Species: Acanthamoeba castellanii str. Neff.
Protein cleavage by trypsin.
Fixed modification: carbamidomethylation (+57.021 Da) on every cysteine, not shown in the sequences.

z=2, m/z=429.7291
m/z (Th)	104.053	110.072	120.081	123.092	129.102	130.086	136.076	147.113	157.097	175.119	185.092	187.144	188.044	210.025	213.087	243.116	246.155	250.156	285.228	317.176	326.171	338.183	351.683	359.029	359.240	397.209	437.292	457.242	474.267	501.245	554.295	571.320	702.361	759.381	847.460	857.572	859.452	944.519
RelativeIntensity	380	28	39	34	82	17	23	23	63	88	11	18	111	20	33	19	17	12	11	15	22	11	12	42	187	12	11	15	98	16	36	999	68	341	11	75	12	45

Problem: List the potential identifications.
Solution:
#1 VGMPDIAR (confidence 99%)

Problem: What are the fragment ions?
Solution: [(571.32, "y5"), (104.05, "imm(M)"), (759.38, "y7"), (359.24, "y3"), (474.27, "y4"), (175.12, "y1"), (129.10, "a2"), (702.36, "y6"), (157.10, "b2"), (554.30, "y5-NH3"), (213.09, "internal-PD"), (326.17, "internal-PDI"), (246.16, "y2"), (457.24, "y4-NH3"), (351.68, "y6^2"), (397.21, "internal-PDIA"), (185.09, "internal-PD-CO")]